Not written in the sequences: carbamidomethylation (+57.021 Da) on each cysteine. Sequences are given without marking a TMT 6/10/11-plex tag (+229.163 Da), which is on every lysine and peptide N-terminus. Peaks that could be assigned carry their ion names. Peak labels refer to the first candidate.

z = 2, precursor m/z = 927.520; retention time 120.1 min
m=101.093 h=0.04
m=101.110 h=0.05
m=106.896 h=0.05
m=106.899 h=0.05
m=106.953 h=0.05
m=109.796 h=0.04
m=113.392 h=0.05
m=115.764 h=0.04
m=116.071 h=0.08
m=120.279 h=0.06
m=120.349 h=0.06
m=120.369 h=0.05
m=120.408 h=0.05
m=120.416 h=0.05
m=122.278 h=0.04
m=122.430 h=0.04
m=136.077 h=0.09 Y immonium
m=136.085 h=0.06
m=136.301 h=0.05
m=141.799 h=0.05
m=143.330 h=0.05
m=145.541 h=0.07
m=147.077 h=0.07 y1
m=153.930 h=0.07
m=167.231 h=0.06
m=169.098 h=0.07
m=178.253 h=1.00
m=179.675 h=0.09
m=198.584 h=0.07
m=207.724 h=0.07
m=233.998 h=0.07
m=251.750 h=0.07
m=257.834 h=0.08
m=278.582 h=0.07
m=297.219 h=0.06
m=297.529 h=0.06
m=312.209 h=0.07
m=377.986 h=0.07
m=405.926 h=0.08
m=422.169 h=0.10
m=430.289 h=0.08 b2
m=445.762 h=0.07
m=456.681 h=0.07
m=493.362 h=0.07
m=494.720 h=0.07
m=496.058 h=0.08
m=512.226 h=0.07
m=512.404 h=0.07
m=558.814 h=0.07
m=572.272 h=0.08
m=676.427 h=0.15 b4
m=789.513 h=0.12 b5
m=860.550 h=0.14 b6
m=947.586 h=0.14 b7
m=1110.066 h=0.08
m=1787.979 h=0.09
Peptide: TVVFLASPAASYITGQ, probability 85% / something else, probability 15%
Molecular formula: C83[13C]4H137N18[15N]O25; Share of listed intensity explained: 16%; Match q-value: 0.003; From protein: 3-oxoacyl-[acyl-carrier-protein] reductase (Dhaf_3817, B8FRS3); Location: 222-237; Taxon: Desulfitobacterium hafniense; Cleavage: one end was not made by the enzyme; Order taken from the database: T1-V2, V3-F4, P8-G15

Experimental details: Sample from Desulfitobacterium hafniense DCB-2. Recorded for this sample: strain: DCB-2; material: cells; extract: OFF-Gel peptide fraction; fraction: 05. Protease: trypsin. These are HCD spectra acquired on Orbitrap Fusion Lumos.